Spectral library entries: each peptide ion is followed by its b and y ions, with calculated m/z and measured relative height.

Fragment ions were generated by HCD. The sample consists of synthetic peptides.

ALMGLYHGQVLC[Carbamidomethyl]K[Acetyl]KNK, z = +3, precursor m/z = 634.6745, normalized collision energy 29
147.113 3 y1
185.128 38 b2
261.156 8 y2
373.190 3 b4
389.251 4 y3
416.739 2 y6(2+)
558.813 5 y9(2+)
559.356 4 y4
627.343 23 y10(2+)
708.874 21 y11(2+)
719.387 10 y5
765.417 9 y12(2+)
786.397 3 b7
793.927 72 y13(2+)
832.471 8 y6
859.447 100 y14(2+)
915.990 4 y15(2+)
931.539 3 y7
1116.619 10 y9
1253.678 2 y10

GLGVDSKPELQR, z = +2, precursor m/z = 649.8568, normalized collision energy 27
171.113 5 b2
175.119 4 y1
228.134 100 b3
303.178 2 y2
327.203 5 b4
329.182 2 b7(2+)
385.730 1 y6(2+)
416.262 4 y3
429.246 4 y7(2+)
442.230 8 b5
486.759 9 y8(2+)
529.262 3 b6
536.293 5 y9(2+)
545.304 2 y4
564.804 30 y10(2+)
621.346 4 y11(2+)
642.357 58 y5
657.357 8 b7
770.452 6 y6
857.484 17 y7
883.452 1 b9
972.511 24 y8
1124.595 2 b11
1128.601 6 y10

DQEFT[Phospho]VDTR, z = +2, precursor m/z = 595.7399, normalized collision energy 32
175.119 23 y1
244.093 85 b2
276.167 100 y2
373.135 32 b3
391.194 50 y3
490.262 21 y4
818.344 14 y6
947.387 7 y7

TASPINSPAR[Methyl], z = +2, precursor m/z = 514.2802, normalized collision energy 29
173.092 31 b2
189.135 4 y1
260.124 14 b3
336.195 3 y6(2+)
357.177 1 b4
357.224 11 y3
384.722 100 y7(2+)
428.238 64 y8(2+)
444.257 18 y4
470.261 1 b5
558.299 63 y5
671.383 21 y6
768.436 57 y7
855.468 25 y8
926.505 2 y9

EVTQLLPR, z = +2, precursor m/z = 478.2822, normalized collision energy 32
175.119 15 y1
229.118 16 b2
272.172 64 y2
313.703 2 y5(2+)
330.166 2 b3
364.227 3 y6(2+)
385.256 52 y3
458.225 2 b4
498.340 90 y4
571.309 2 b5
626.398 39 y5
727.446 100 y6
826.515 3 y7

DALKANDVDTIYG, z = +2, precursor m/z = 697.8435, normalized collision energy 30
187.071 11 b2
239.103 100 y2
300.155 8 b3
352.187 4 y3
364.682 3 b7(2+)
414.217 7 b8(2+)
471.730 14 b9(2+)
499.287 4 b5
522.254 27 b10(2+)
613.330 5 b6
728.357 29 b7
827.426 20 b8
942.453 27 b9
1043.500 37 b10
1156.584 25 b11

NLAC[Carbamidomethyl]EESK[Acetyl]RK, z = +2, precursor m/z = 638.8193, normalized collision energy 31
147.113 3 y1
228.134 69 b2
299.171 32 b3
303.214 6 y2
409.722 2 y6(2+)
459.202 4 b4
473.319 4 y3
489.737 31 y7(2+)
525.256 89 y8(2+)
560.352 21 y4
565.767 1 b9(2+)
581.798 34 y9(2+)
588.245 1 b5
689.394 24 y5
717.287 1 b6
818.437 32 y6
978.467 78 y7
1049.504 100 y8
1130.526 2 b9

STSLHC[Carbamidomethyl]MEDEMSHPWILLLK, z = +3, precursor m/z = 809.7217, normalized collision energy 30
147.113 67 y1
260.197 46 y2
373.281 8 y3
441.794 10 y7(2+)
486.365 12 y4
526.262 29 b5
599.449 7 y5
683.881 6 y11(2+)
686.293 8 b6
773.292 12 b13(2+)
871.436 7 y14(2+)
882.581 100 y7
914.858 23 b15(2+)
951.452 30 y15(2+)
971.400 54 b16(2+)
1019.981 38 y16(2+)
1027.942 79 b17(2+)
1084.484 38 b18(2+)
1106.672 7 y9
1190.445 20 b10
1408.518 10 b12

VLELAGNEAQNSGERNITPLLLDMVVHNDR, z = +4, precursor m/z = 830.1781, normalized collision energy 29
175.119 16 y1
213.160 100 b2
271.128 6 y4(2+)
290.146 4 y2
320.662 4 y5(2+)
342.202 88 b3
370.196 4 y6(2+)
404.189 18 y3
435.716 12 y7(2+)
455.286 18 b4
493.230 6 y8(2+)
526.324 12 b5
541.248 38 y4
549.772 9 y9(2+)
583.345 1 b6
606.314 9 y10(2+)
640.316 41 y5
698.037 3 y18(3+)
711.382 46 y12(2+)
727.048 3 y19(3+)
739.385 24 y6
761.906 12 y13(2+)
765.062 7 y20(3+)
807.748 7 y21(3+)
826.430 7 b8
831.427 21 y22(3+)
870.425 22 y7
874.442 13 y23(3+)
898.450 1 b17(2+)
912.456 12 y24(3+)
931.463 57 y25(3+)
953.520 3 y16(2+)
955.142 43 y26(3+)
985.452 43 y8
992.837 19 y27(3+)
997.500 4 b19(2+)
1035.851 13 y28(3+)
1046.552 3 y18(2+)
1054.043 3 b20(2+)
1073.546 3 y29(3+)
1090.068 4 y19(2+)
1098.536 29 y9
1147.089 9 y20(2+)
1211.119 6 y21(2+)
1211.620 21 y10
1246.637 7 y22(2+)
1311.159 3 y23(2+)
1324.704 3 y11
1396.691 3 y25(2+)
1421.757 26 y12
1432.209 1 y26(2+)
1522.805 4 y13

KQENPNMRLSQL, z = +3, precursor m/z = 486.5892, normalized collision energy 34
132.102 100 y1
250.627 2 b4(2+)
257.161 22 b2
260.160 10 y2
299.153 3 b5(2+)
386.203 25 b3
479.761 6 y8(2+)
499.745 32 b8(2+)
500.246 76 b4
556.287 17 b9(2+)
597.299 5 b5
599.803 52 b10(2+)
616.378 11 y5
663.833 32 b11(2+)
711.342 10 b6
747.418 19 y6
861.461 8 y7
1198.600 3 b10

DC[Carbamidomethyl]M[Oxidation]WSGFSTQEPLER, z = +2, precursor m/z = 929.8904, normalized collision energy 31
175.119 24 y1
276.065 38 b2
304.162 7 y2
423.100 50 b3
514.298 97 y4
609.180 4 b4
643.341 21 y5
696.212 4 b5
753.233 3 b6
771.400 16 y6
872.447 24 y7
900.302 3 b7
959.479 66 y8
1106.548 21 y9
1163.569 83 y10
1250.601 100 y11
1436.680 44 y12
1583.716 4 y13

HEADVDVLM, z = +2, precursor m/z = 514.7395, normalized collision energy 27
150.058 31 y1
263.142 25 y2
267.109 3 b2
334.138 3 b6(2+)
338.146 2 b3
383.672 4 b7(2+)
453.173 3 b4
552.241 6 b5
667.268 55 b6
766.337 100 b7
879.421 25 b8

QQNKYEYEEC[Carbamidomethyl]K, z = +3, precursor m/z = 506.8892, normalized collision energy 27
147.113 9 y1
257.124 5 b2
283.118 2 y4(2+)
307.143 44 y2
331.666 1 b5(2+)
364.650 25 y5(2+)
371.167 3 b3
396.188 3 b6(2+)
429.171 3 y6(2+)
436.186 33 y3
510.703 6 y7(2+)
542.241 2 b8(2+)
565.229 74 y4
574.750 14 y8(2+)
631.772 42 y9(2+)
686.777 12 b10(2+)
695.801 6 y10(2+)
728.292 100 y5
791.368 3 b6
857.335 25 y6
1020.398 15 y7